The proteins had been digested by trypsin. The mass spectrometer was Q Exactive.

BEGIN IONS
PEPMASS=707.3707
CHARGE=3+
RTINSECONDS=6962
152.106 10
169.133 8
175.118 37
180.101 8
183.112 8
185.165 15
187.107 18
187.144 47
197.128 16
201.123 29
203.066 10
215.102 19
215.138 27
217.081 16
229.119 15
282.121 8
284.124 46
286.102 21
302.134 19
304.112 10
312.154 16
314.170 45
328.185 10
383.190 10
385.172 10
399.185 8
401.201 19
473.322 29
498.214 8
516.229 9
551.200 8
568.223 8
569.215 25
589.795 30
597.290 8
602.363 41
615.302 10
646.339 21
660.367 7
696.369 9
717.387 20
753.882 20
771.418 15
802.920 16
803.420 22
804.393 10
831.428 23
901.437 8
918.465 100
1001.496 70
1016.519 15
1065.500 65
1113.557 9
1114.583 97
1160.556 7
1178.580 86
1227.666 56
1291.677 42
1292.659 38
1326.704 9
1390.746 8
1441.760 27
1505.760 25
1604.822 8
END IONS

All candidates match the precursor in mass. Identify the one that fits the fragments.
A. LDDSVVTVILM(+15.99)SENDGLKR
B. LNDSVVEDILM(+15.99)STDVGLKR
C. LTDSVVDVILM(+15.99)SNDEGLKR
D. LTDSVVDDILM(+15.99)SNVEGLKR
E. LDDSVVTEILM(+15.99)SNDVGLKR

C
b and y ions with a match: 11 for A, 2 for B, 16 for C, 8 for D and 4 for E.

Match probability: 0.99
Peak identities: y(1) at 175.118 | y(4) at 473.322 | y(5) at 602.363 | y(6) at 717.387 | y(7) at 831.428 | y(8) at 918.465 | y(9) at 1065.500 | y(10) at 1178.580 | y(10)++ at 589.795 | y(11) at 1291.677 | y(11)++ at 646.339 | y(12) at 1390.746 | y(13) at 1505.760 | y(14) at 1604.822 | y(14)++ at 802.920 | b(2) at 215.138 | y(8)-NH3 at 901.437 | y(9)-CH4SO at 1001.496 | y(10)-CH4SO at 1114.583 | y(10)-H2O at 1160.556 | y(11)-CH4SO at 1227.666 | y(13)-CH4SO at 1441.760 | b(2)-H2O at 197.128 | b(3)-H2O at 312.154 | b(4)-H2O at 399.185 | a(2) at 187.144 | internal SV at 187.107 | internal DS at 203.066 | internal VD at 215.102 | internal TD at 217.081 | internal DSV-H2O at 284.124 | internal TDS-H2O at 286.102 | internal DSV at 302.134 | internal TDS at 304.112 | internal VVD at 314.170 | internal DVI at 328.185 | internal DSVV at 401.201 | y(14)++ isotope at 803.420